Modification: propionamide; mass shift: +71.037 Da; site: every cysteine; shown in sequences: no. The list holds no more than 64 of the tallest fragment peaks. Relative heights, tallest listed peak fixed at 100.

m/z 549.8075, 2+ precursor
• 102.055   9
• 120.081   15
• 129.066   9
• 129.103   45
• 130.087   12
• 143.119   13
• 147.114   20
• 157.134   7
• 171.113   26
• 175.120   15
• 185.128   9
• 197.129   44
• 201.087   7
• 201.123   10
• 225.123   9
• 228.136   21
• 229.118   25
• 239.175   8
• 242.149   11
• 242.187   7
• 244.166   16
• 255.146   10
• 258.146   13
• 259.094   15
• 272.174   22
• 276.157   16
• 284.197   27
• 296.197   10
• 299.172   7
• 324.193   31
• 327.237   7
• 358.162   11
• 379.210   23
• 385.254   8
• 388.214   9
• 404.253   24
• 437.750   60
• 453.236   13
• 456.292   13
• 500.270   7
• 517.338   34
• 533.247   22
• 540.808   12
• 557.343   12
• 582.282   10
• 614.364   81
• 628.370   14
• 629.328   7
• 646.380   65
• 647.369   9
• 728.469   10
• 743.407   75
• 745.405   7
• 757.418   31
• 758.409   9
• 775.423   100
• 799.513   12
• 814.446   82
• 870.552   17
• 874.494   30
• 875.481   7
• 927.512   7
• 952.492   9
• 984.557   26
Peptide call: (-17.03)-QIVEELKEK
Reliability: 0.99
Modified residues: cyclisation to pyroglutamate on the N-terminus | Mass error: +3.3 ppm | Bonds covered: 7 of 8 | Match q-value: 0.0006 | Protein match: Protein translocase subunit SecA (secA, A0A1M6BYY3) | Neutral mass: 1097.600 Da
Labelled peaks: y6 at 775.423, y5 at 646.380, y7++ at 437.750, y1-H2O at 129.103, a2 at 197.129, y4 at 517.338, y6-H2O at 757.418, b3 at 324.193, y7 at 874.494, internal VE at 229.118, y3 at 404.253, y6-H2O++ at 379.210, y1 at 147.114, y2 at 276.157, internal EE at 259.094, y5-H2O at 628.370, b4 at 453.236, y2-H2O at 258.146, y1-NH3 at 130.087, precursor-H2O++ at 540.808, internal VEE at 358.162, b5 at 582.282, a3 at 296.197, internal VE-CO at 201.123, imm(E) at 102.055, b2 at 225.123, y6++ at 388.214, internal LK at 242.187

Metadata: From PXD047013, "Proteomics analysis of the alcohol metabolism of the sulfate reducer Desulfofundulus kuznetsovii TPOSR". Organism of origin: Desulfofundulus sp. TPOSR. Recorded for this sample: strain: TPOSR (DSM 110707); genome: GCF_011393055.1; material: cells; treatment: lactate (20 mM) as electron donor; time: mid-exponential phase. Proteins were digested with trypsin. The mass spectrometer used was Orbitrap Exploris 480, with HCD as the fragmentation method.